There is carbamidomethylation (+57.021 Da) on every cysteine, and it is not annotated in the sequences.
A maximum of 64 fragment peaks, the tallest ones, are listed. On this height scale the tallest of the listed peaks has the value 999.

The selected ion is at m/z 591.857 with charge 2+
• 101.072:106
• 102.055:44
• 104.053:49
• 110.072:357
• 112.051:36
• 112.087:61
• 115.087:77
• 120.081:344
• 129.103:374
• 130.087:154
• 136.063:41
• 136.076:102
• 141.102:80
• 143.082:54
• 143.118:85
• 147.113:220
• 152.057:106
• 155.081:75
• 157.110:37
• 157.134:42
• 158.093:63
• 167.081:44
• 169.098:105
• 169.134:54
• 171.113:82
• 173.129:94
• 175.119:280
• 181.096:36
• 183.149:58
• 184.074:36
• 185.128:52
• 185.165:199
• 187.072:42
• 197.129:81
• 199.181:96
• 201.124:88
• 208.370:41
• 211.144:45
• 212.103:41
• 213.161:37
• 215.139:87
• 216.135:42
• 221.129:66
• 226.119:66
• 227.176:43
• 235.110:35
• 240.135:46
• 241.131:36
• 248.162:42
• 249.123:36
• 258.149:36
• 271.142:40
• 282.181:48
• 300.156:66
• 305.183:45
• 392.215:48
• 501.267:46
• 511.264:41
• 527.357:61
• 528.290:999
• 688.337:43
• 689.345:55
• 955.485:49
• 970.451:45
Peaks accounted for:
147.113 → y1
527.357 → y5
187.072 → b2
300.156 → b3
129.103 → y1-H2O
130.087 → y1-NH3
Candidate: ADLAALTPAIVK
ID confidence: probable
Not ruled out: none
Backbone bonds with an ion: 4 of 11
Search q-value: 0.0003
Organism: Neurospora crassa
Neutral mass: 1181.699 Da
Order taken from the database: A1-D2, A4-T7, P8-V11

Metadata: The sample originates from Neurospora crassa. Protease used: trypsin. Spectrometer: Q Exactive.